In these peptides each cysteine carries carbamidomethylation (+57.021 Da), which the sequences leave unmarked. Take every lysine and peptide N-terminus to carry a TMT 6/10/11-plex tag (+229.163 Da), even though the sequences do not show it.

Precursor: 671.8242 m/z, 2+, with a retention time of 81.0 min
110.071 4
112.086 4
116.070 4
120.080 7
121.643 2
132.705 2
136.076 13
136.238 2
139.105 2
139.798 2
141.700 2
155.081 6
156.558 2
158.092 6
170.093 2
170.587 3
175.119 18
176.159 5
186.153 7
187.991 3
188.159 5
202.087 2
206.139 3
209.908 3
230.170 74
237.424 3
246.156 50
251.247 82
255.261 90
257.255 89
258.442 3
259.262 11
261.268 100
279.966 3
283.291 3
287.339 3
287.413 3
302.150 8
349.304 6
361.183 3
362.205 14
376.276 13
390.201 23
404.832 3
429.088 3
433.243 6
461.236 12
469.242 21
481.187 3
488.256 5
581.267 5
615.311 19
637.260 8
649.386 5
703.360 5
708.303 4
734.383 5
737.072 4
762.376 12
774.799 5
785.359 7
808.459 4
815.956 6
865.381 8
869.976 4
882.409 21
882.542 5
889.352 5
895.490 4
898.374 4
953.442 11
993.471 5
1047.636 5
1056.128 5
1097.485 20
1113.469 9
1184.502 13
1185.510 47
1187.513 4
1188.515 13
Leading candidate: CAPGFYGDAR (99%)
Mods: only the fixed ones | Formula: C56[13C]4H88N15[15N]O17S | Theoretical neutral mass: 1341.6339 Da | Error: -0.0 ppm | Bonds covered: 8 of 9 | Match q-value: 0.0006 | Precursor neutral mass: 1341.634 Da
What each peak is:
- 112.09: imm. R-NH3
- 120.08: imm. F
- 136.08: imm. Y
- 158.09: y1-NH3
- 175.12: y1
- 230.17: intact tag
- 246.16: y2
- 302.15: int. PGF
- 361.18: y3
- 362.21: a1
- 390.20: b1
- 433.24: a2
- 461.24: b2
- 581.27: y5
- 615.31: b4
- 637.26: int. PGFYGD
- 734.38: a5
- 762.38: b5
- 785.36: y7
- 865.38: y8-NH3
- 882.41: y8
- 953.44: y9
- 1097.49: b8

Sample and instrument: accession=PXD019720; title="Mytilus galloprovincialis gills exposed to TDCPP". The sample comes from Mytilus galloprovincialis. Sample details: run type: fraction series; material: gills; mixed conditions: control, solvent control (acetone) and TDCPP 10 µg/L at 7 and 28 days; extract: high pH reversed-phase peptide fraction; fraction: fraction 3. Proteins were digested with trypsin. The measurements were made on LTQ Orbitrap Elite.